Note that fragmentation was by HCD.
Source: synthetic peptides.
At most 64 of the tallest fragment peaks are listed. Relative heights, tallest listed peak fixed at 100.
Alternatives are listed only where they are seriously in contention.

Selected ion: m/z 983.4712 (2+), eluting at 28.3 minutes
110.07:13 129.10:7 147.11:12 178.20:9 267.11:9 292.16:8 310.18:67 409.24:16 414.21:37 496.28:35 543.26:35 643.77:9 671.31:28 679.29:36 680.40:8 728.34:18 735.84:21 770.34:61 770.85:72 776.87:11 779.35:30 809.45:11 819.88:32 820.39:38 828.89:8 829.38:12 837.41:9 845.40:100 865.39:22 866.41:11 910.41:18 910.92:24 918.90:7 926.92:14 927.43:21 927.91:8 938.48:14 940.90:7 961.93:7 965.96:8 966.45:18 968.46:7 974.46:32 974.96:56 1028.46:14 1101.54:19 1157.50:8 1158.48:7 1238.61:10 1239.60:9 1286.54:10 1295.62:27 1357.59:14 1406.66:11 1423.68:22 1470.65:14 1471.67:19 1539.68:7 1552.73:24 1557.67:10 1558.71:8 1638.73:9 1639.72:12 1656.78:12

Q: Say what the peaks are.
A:
147.11,y1 +K
310.18,y2 +Y
409.24,y3 +V
496.28,y4 +S
680.40,y6 +AL
809.45,y7 +E
938.48,y8 +E
1101.54,y9 +Y
1238.61,y10 +H
1295.62,y11 +G
1423.68,y12 +Q
1552.73,y13 +E
776.87,y13++
845.40,y14++ +H
926.92,y15++ +Y
414.21,b3 +LYH
543.26,b4 +E
671.31,b5 +Q
728.34,b6 +G
865.39,b7 +H
1028.46,b8 +Y
1157.50,b9 +E
1286.54,b10 +E
643.77,b10++
1357.59,b11 +A
679.29,b11++
1470.65,b12 +L
735.84,b12++
1557.67,b13 +S
779.35,b13++
1656.78,b14 +V
828.89,b14++
910.41,b15++ +Y
129.10,y1-H2O
292.16,y2-H2O
1406.66,y12-NH3
1539.68,b13-H2O
770.34,b13-H2O++
770.85,b13-NH3++
1638.73,b14-H2O
1639.72,b14-NH3
819.88,b14-H2O++
820.39,b14-NH3++
974.46,p-H2O++
974.96,p-NH3++
267.11,HE internal
110.07,imm(H)
829.38,b14++ isotope
910.92,b15++ isotope
927.43,y15++ isotope
1471.67,b12 isotope

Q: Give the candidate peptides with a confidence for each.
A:
1. LYHEQGHYEEALSVYK (0.99)

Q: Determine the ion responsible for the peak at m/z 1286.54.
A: m/z 1286.54 is assigned as b10, that is, the first 10 residues (LYHEQGHYEE), charge 1+.

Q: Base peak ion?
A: m/z 845.40, ion y14++, the last 14 residues (HEQGHYEEALSVYK), charge 2+.

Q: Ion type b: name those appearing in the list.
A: b3, b4, b5, b6, b7, b8, b9, b10, b11, b12, b13, b14 and b15.

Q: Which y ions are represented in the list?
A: y1, y2, y3, y4, y6, y7, y8, y9, y10, y11, y12, y13, y14 and y15.